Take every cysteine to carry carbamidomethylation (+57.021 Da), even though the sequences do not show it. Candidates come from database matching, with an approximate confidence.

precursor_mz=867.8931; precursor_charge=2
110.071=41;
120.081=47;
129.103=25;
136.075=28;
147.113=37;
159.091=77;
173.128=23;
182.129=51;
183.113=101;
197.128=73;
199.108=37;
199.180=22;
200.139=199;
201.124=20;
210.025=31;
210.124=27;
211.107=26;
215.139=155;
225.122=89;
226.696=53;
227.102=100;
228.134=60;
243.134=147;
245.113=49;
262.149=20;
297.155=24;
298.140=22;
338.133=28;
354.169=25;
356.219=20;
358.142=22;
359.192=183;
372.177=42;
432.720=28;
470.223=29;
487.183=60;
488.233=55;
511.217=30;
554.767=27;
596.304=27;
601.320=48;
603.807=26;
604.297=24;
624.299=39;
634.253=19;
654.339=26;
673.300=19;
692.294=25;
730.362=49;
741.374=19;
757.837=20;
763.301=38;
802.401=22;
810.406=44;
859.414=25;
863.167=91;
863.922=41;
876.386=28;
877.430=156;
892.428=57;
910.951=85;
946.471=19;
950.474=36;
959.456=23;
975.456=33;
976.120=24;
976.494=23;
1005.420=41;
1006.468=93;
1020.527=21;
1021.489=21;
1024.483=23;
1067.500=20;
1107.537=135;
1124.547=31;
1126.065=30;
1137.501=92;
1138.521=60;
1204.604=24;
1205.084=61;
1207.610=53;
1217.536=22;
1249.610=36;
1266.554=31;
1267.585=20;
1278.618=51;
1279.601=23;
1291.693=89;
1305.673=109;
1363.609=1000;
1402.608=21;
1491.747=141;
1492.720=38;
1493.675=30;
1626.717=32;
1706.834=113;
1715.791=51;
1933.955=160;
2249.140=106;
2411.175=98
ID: ELEPEMEFEIEPDK [99%]
Modifications: none
Calculated monoisotopic mass: 1733.7706 Da
Precursor error: +0.6 ppm
Intensity explained: 41%
Bonds covered: 10 of 13
Protein match: Pinin (PNN, Q9H307)
Position in protein: 424-437
Protein's organism: Homo sapiens
Neutral mass: 1733.772 Da
Residues the ladder does not order: E1-L2, E5-M6, P12-D13
Assigned peaks: y1 147.113, y3 359.192, y4 488.233, y5 601.320, y6 730.362, y7 877.430, y8 1006.468, y10 1266.554, y11 1363.609, b2 243.134, b3 372.177, b8 1005.420, y1-H2O 129.103, y2-NH3 245.113, y4-H2O 470.223, y7-H2O 859.414, y11-H2O^2 673.300, b2-H2O 225.122, b3-H2O 354.169, a2 215.139, internal PEM 358.142, internal EPEM 487.183, internal PEMEF 634.253, internal PEMEFE 763.301, F immonium 120.081

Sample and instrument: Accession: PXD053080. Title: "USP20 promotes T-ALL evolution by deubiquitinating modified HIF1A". The biological source of the sample is Homo sapiens. Recorded for this sample: material: cell lysate immunoprecipitate; genotype: USP20-Flag overexpression; treatment: anti-Flag (USP20-Flag) pull-down. The digestion used trypsin. The data come from Orbitrap Exploris 480. Fragment m/z values are singly charged equivalents where a charge could be assigned, and as recorded otherwise.